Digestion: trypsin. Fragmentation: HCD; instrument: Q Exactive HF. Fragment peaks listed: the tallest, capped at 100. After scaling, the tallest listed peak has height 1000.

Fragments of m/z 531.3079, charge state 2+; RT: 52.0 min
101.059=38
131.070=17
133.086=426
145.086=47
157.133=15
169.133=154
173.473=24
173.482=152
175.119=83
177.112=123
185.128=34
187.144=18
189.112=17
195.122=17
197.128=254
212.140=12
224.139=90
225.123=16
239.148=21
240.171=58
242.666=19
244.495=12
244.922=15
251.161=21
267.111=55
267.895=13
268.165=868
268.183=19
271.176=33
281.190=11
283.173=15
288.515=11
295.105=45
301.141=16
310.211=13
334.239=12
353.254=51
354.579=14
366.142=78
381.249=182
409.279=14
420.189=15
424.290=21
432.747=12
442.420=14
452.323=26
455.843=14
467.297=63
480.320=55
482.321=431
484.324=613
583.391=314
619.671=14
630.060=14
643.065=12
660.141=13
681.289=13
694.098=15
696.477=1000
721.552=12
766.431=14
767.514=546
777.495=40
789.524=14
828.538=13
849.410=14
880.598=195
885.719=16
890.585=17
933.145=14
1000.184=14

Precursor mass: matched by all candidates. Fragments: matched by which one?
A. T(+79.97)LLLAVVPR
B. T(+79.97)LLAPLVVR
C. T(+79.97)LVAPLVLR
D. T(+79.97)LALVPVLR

Best fit: D
Matches (b and y ions) = 5 for A, 5 for B, 4 for C and 9 for D.

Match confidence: 99%
Identified fragments: internal LA-CO 157.133 | y1 175.119 | internal LA 185.128 | b2-H3PO4 197.128 | y4^2+ 242.666 | a2 267.111 | b3-H3PO4 268.165 | y2-NH3 271.176 | b2 295.105 | internal LVP 310.211 | b3 366.142 | b4-H3PO4 381.249 | internal LVPV 409.279 | y4-NH3 467.297 | b5-H3PO4 480.320 | p-H3PO4^2+ 482.321 | y4 484.324 | y5 583.391 | y6 696.477 | y7 767.514 | b8-H3PO4 789.524 | y8 880.598